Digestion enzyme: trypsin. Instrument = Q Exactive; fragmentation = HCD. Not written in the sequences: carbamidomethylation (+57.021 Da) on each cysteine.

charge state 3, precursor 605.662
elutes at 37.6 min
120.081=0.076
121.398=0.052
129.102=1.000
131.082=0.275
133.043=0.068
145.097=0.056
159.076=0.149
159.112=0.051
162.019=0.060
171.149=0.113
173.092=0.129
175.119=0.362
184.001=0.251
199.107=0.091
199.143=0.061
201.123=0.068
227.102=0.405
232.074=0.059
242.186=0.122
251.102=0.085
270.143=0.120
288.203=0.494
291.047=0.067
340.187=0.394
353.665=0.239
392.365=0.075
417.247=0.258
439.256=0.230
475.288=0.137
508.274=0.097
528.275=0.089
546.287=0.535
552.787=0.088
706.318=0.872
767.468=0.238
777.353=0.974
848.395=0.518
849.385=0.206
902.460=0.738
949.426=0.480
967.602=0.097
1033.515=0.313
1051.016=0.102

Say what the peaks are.
immonium C(cam)	133.043
int. TA-CO	145.097
int. TA	173.092
y1	175.119
int. PE-CO	199.107
int. VT	201.123
int. PE	227.102
int. AC	232.074
b2	242.186
y2	288.203
int. PEI	340.187
y5²⁺	353.665
y3	417.247
int. PEIV	439.256
b9-H2O²⁺	475.288
y4-H2O	528.275
y4	546.287
y5	706.318
b7	767.468
y6	777.353
y7	848.395

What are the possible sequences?
IKPEIVSVTAACEELR (very high, 98%)

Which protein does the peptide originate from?
Protein diaphanous homolog 1 (DIAPH1, O60610), residues 953 to 968.

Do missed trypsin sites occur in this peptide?
No.

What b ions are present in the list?
b2 and b7.

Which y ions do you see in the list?
y1, y2, y3, y4, y5, y6 and y7.